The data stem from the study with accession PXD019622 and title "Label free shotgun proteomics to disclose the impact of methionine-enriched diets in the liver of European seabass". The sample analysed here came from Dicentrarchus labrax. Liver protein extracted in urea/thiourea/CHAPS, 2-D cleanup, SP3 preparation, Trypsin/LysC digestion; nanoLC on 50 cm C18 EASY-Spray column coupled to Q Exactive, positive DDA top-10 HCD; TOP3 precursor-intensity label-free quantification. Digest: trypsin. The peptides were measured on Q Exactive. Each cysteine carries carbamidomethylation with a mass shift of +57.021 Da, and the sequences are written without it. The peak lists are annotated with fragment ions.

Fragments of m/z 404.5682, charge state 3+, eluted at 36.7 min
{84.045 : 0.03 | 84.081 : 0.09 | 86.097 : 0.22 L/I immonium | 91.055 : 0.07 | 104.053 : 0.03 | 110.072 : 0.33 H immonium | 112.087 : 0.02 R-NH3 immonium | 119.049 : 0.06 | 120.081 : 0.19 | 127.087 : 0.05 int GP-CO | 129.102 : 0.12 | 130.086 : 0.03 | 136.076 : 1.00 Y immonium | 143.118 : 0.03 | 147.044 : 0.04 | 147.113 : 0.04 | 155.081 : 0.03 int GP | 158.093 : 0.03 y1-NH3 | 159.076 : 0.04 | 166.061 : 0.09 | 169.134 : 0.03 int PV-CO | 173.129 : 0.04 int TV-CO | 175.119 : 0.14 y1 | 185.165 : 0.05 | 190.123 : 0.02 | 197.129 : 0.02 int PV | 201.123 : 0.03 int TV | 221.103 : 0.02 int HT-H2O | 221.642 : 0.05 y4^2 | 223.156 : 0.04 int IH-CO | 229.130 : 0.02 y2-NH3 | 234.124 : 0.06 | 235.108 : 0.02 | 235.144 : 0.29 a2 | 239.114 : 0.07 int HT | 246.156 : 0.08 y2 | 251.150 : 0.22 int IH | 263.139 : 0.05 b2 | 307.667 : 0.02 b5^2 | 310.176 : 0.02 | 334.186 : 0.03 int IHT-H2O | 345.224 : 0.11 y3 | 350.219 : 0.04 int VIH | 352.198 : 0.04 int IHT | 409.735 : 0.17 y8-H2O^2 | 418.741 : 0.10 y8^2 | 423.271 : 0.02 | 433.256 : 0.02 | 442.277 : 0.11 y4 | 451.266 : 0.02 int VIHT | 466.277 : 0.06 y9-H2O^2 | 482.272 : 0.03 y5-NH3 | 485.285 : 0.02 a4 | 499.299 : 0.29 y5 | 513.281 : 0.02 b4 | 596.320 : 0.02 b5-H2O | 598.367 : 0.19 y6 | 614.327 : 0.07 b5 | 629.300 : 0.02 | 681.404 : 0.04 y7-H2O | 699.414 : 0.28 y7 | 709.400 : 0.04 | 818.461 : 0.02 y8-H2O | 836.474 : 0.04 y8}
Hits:
- YVIHTVGPVAR, probability 99%
Calculated monoisotopic mass: 1210.6822 Da; Share of listed intensity explained: 80%; Cleavages seen: 9 of 10; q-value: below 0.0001; From protein: Mono-ADP ribosylhydrolase 2 (macrod2, A0A8C4DBG9); Neutral mass: 1210.683 Da; Order not fixed by the main ion series: Y1-V2